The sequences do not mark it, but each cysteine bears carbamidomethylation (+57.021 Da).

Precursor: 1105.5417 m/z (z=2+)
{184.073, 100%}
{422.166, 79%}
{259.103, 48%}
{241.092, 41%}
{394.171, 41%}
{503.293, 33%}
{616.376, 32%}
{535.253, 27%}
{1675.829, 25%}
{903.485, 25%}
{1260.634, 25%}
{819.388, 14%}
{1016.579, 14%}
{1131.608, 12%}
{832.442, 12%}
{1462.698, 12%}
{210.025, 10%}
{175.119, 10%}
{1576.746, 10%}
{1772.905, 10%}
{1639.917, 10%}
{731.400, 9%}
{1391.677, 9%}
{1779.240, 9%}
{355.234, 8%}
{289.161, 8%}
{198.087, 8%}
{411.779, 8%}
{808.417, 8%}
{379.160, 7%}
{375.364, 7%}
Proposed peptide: (carb)-TNYIVNAMEDIATDITLNR
ID confidence: 90%
Modified residues: carbamylation on the N-terminus
Elemental formula: C93H152N26O34S
Calculated monoisotopic mass: 2209.0685 Da
Error: +0.2 ppm
Explained intensity: 72%
Labelled peaks: 175.119 (y1), 289.161 (y2), 503.293 (y4), 616.376 (y5), 731.400 (y6), 832.442 (y7), 903.485 (y8), 1016.579 (y9), 1131.608 (y10), 1260.634 (y11), 1391.677 (y12), 1462.698 (y13), 1576.746 (y14), 1675.829 (y15), 259.103 (b2), 422.166 (b3), 535.253 (b4), 819.388 (b7), 241.092 (b2-18), 394.171 (a3)

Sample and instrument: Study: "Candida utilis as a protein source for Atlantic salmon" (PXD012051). The sample originates from Salmo salar. Experimental condition: material: blood plasma. Enzymatic digestion was performed using trypsin. Data were collected on Q Exactive.